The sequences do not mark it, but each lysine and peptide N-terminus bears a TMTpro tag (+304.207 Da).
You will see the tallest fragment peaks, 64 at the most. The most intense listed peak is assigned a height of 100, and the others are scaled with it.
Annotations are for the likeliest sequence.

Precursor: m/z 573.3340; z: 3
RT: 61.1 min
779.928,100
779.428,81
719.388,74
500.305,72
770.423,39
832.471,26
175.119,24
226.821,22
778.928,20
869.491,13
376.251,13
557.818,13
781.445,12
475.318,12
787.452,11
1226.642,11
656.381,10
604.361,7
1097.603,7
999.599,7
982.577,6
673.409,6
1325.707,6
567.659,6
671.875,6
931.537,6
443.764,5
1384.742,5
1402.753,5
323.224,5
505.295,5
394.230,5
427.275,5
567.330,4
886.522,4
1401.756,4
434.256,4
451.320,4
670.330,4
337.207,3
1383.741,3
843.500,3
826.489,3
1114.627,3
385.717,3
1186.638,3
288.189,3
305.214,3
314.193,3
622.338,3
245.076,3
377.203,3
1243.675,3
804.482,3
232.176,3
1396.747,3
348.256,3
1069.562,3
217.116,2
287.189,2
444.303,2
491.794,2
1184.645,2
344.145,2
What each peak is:
m/z 175.119: y1
m/z 245.076: int ED
m/z 305.214: cleaved tag
m/z 314.193: y2-NH3
m/z 337.207: y5++
m/z 344.145: int VED
m/z 348.256: a1
m/z 376.251: b1
m/z 385.717: y6-NH3++
m/z 394.230: y6++
m/z 427.275: y3-NH3
m/z 443.764: y7++
m/z 444.303: y3
m/z 475.318: b2
m/z 491.794: y8-NH3++
m/z 500.305: y8++
m/z 557.818: y9++
m/z 567.330: prec-H2O+++
m/z 567.659: prec-NH3+++
m/z 604.361: b3
m/z 622.338: y10++
m/z 656.381: y5-NH3
m/z 671.875: y11++
m/z 673.409: y5
m/z 719.388: b4
m/z 770.423: y6-NH3
m/z 787.452: y6
m/z 804.482: a5
m/z 832.471: b5
m/z 869.491: y7-NH3
m/z 886.522: y7
m/z 931.537: b6
m/z 982.577: y8-NH3
m/z 999.599: y8
m/z 1097.603: y9-NH3
m/z 1114.627: y9
m/z 1226.642: y10-NH3
m/z 1243.675: y10
m/z 1325.707: y11-NH3
Candidate: AVEDLVNTQIRR
Probability correct: 0.99
Could also be: none in contention
Monoisotopic mass: 1716.9807 Da
Precursor error: -0.3 ppm
Cleavages seen: 9 of 11
Order not fixed by the main ion series: T8-Q9, I10-R11

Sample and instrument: Peptides were produced with trypsin as the protease. The mass spectrometer used for acquisition was Orbitrap Fusion Lumos.